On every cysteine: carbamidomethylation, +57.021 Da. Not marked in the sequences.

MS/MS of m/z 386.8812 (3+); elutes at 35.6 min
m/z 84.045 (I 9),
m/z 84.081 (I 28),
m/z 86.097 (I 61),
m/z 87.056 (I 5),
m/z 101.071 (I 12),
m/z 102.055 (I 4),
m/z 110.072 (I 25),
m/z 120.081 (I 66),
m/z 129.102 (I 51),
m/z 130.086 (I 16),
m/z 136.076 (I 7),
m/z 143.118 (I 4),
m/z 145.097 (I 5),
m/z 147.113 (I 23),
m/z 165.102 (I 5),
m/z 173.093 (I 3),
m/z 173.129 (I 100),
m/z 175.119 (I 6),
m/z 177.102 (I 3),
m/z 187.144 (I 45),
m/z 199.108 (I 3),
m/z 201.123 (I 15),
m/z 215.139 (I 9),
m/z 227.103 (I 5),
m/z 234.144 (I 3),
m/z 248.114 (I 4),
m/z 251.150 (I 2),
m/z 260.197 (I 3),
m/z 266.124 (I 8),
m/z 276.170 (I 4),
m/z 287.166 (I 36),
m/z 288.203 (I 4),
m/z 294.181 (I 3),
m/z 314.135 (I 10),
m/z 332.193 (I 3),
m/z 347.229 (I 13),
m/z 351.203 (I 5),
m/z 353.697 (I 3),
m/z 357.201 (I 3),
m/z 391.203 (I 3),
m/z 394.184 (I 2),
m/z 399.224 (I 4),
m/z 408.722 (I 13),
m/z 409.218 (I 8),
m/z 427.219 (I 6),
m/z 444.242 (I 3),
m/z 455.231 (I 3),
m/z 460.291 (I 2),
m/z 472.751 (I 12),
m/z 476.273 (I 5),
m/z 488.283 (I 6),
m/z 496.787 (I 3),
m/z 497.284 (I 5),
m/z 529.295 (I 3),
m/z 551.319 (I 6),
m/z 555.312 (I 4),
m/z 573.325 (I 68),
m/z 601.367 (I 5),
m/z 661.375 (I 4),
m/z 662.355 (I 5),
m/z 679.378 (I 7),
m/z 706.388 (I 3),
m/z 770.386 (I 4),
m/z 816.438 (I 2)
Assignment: TLGAHQSIGFK (prob. 99%)
Modified residues: none
Elemental formula: C52H83N15O15
Calculated monoisotopic mass: 1157.6193 Da
Bonds covered: 9 of 10
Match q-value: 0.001
Organism: Homo sapiens
Observed mass: 1157.622 Da
Peptide ends: one end was not made by the enzyme
Residues the ladder does not order: S7-I8
Fragment annotation:
147.113 y1 +K
294.181 y2 +F
351.203 y3 +G
551.319 y5 +SI
679.378 y6 +Q
816.438 y7 +H
408.722 y7++
444.242 y8++ +A
472.751 y9++ +G
529.295 y10++ +L
215.139 b2 +TL
129.102 y1-H2O
130.086 y1-NH3
276.170 y2-H2O
662.355 y6-NH3
187.144 a2
266.124 internal GAH
394.184 internal GAHQ
84.045 immonium Q-NH3
84.081 immonium K-NH3
86.097 immonium L/I
101.071 immonium Q
110.072 immonium H
120.081 immonium F

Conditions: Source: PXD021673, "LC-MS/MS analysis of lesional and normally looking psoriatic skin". The sample derives from Homo sapiens. Experimental condition: material: healthy skin; clinical group: healthy volunteer. Digestion of the proteins employed trypsin. For these measurements the instrument was Q Exactive and fragmentation was done by HCD.